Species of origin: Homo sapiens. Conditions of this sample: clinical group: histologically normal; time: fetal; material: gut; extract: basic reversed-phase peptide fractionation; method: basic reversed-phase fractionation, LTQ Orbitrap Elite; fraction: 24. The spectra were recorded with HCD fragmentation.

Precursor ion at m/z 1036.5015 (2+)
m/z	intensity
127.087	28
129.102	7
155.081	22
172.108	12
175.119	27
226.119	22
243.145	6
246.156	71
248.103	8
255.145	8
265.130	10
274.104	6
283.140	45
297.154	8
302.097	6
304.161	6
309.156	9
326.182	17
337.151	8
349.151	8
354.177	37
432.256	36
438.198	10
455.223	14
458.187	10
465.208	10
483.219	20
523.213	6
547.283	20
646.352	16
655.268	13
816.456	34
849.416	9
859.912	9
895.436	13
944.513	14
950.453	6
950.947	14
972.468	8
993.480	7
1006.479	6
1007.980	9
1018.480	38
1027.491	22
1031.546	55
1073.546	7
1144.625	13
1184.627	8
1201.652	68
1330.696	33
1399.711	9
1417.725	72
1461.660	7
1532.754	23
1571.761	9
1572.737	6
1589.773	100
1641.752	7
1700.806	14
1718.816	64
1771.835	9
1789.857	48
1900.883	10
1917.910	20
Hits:
  GPQAEGDSEGLSQGLVDREK - confident, 99%
PTMs: none; Formula: C84H138N26O35; Calculated monoisotopic mass: 2070.9818 Da; Precursor mass error: +3.2 ppm; Matched intensity: 80%
Fragment ions:
127.087 → a2+
129.102 → y1-H2O+
155.081 → b2+
226.119 → int(PQ)
255.145 → a3+
265.130 → b3-H2O+
274.104 → int(SEG)
283.140 → b3+
297.154 → int(PQA)
302.097 → int(EGD)
326.182 → a4+
337.151 → b4-NH3+
354.177 → b4+
432.256 → y3+
455.223 → a5+
465.208 → b5-H2O+
483.219 → b5+
523.213 → b6-NH3+
547.283 → y4+
646.352 → y5+
655.268 → b7+
816.456 → y7+
859.912 → y16++
895.436 → y17++
944.513 → y8+
950.453 → y18-H2O++
950.947 → y18-NH3++
1007.980 → y19++
1027.491 → p-H2O++
1031.546 → y9+
1144.625 → y10+
1184.627 → y11-NH3+
1201.652 → y11+
1330.696 → y12+
1399.711 → y13-H2O+
1417.725 → y13+
1532.754 → y14+
1571.761 → y15-H2O+
1572.737 → y15-NH3+
1589.773 → y15+
1700.806 → y16-H2O+
1718.816 → y16+
1771.835 → y17-H2O+
1789.857 → y17+
1900.883 → y18-NH3+
1917.910 → y18+